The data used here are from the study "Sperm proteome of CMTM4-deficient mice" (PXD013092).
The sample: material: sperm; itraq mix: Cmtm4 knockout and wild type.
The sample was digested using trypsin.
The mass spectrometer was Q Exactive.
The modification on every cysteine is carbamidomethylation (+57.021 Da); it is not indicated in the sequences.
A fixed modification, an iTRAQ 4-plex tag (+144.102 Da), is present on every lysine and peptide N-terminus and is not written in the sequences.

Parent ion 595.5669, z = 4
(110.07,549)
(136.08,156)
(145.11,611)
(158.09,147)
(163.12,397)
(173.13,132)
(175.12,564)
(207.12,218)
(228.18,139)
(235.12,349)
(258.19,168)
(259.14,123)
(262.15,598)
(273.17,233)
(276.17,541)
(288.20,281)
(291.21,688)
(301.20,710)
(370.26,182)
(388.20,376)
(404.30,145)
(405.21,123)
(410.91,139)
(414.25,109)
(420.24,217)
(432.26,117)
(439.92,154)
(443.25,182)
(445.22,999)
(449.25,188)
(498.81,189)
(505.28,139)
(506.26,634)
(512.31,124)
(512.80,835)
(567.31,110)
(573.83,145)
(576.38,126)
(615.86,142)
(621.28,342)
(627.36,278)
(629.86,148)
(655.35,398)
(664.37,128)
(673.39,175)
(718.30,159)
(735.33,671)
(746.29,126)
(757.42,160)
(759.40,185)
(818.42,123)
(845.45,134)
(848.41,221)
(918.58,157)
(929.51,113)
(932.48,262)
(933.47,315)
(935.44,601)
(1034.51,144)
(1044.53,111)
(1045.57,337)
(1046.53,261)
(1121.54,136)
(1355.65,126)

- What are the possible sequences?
  QDGPLPKPHSVSLNDTETR 99%

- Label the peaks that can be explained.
  110.07: immonium H
145.11: cleaved tag
158.09: y1-NH3
175.12: y1
207.12: internal PH-CO
235.12: internal PH
259.14: y2-NH3
273.17: b1
276.17: y2
370.26: internal PK
388.20: b2
405.21: y3
420.24: b9³⁺
445.22: b3
449.25: b10³⁺
506.26: y4
512.80: b7²⁺
621.28: y5
627.36: a5
629.86: b9²⁺
655.35: b5
664.37: b10-H2O²⁺
718.30: y6-NH3
735.33: y6
757.42: b12-H2O²⁺
848.41: y7
935.44: y8
1034.51: y9
1121.54: y10
1355.65: y12

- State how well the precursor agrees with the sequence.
  The calculated value is m/z 595.5681, and the resulting error is -2.0 ppm.

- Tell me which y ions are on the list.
  y1, y2, y3, y4, y5, y6, y7, y8, y9, y10 and y12.

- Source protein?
  Vesicle-associated membrane protein-associated protein A (Vapa, Q9WV55), residues 155 to 173.